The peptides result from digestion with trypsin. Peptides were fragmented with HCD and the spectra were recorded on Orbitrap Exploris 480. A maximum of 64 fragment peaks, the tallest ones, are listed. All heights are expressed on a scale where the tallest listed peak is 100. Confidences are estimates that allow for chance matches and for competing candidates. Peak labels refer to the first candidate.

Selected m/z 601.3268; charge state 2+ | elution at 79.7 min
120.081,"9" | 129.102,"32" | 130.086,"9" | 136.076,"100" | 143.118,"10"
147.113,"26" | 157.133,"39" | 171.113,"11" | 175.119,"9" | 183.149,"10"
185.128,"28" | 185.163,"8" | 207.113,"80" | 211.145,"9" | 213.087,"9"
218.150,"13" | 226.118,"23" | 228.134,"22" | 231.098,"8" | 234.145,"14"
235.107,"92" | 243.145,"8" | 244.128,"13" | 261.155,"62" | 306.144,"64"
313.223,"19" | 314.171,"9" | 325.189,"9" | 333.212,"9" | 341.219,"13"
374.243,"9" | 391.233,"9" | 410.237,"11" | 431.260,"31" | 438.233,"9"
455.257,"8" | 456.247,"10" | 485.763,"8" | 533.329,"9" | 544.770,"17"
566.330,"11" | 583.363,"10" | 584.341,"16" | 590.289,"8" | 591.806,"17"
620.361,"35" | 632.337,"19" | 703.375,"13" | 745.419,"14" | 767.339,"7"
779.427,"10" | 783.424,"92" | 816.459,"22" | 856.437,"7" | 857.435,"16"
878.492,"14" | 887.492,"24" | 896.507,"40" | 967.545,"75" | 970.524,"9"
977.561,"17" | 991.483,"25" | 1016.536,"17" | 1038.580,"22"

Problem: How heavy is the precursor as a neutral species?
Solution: The expression (m/z − 1.00728) × 2 evaluates to 1200.639 Da.

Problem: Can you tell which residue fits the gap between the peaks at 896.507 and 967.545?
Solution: That is a gap of 71.038, so it matches alanine (A) (residue mass 71.037).

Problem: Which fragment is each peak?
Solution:
147.113: y1
234.145: y2
333.212: y3
533.329: y5
620.361: y6
783.424: y7
896.507: y8
967.545: y9
1038.580: y10
235.107: b2
306.144: b3
129.102: y1-H2O
130.086: y1-NH3
878.492: y8-H2O
207.113: a2
136.076: immonium Y

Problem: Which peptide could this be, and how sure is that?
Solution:
1. YAALYSSLVSK, confident
Looks chimeric with: ALEAALSQIER, 2+, precursor 600.83. Ions: y1 175.119, b2 185.128, b3 314.171, b5 456.247, y5 632.337, y6 745.419, y7 816.459, y8 887.492, y9 1016.536